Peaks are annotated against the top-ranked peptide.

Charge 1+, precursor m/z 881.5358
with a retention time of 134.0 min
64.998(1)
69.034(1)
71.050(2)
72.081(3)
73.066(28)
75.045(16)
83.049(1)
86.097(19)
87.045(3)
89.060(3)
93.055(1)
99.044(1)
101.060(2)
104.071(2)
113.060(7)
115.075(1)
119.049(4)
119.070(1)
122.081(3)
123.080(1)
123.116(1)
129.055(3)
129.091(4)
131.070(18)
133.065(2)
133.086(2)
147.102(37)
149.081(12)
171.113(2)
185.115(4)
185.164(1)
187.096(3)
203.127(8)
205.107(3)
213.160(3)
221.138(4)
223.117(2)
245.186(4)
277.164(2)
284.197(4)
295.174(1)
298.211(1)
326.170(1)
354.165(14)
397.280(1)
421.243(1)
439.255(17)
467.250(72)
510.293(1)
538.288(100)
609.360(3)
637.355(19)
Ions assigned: 245.186 -> y(2), 354.165 -> b(3), 467.250 -> b(4), 538.288 -> b(5), 637.355 -> b(6), 397.280 -> y(4)-H2O, 326.170 -> a(3), 439.255 -> a(4), 510.293 -> a(5), 609.360 -> a(6), 171.113 -> internal-AV, 185.164 -> internal-VL-CO, 213.160 -> internal-VL, 284.197 -> internal-LAV, 298.211 -> internal-LLA, 72.081 -> V immonium, 86.097 -> L/I immonium
Hits: {"[-17.0265]-QELLAVLL": "98%"}
Mods: cyclisation to pyroglutamate on the N-terminus; Calculated monoisotopic mass: 880.5270 Da; Precursor mass error: +1.8 ppm; Intensity explained: 59%; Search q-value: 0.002; Source protein: Transcription factor IIIB 50 kDa subunit (BRF2, Q9HAW0); Protein positions: 267-274; Organism: Homo sapiens; Measured neutral mass: 880.529 Da

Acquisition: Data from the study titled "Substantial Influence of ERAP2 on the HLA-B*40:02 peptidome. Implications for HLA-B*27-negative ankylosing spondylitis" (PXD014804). This one is from Homo sapiens. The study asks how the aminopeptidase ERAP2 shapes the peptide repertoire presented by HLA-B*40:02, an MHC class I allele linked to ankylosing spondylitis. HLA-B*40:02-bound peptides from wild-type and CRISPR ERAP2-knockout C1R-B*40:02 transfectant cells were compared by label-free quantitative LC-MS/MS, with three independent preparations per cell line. Conditions of this sample: strain: HMy2.C1R transfected with HLA-B*40:02; material: B lymphoblastoid cells; extract: HLA class I-bound peptides (W6/32 immunoaffinity, acid elution). A protease was not used on the sample before the peptides were measured. Spectra from Q Exactive, fragmentation method HCD.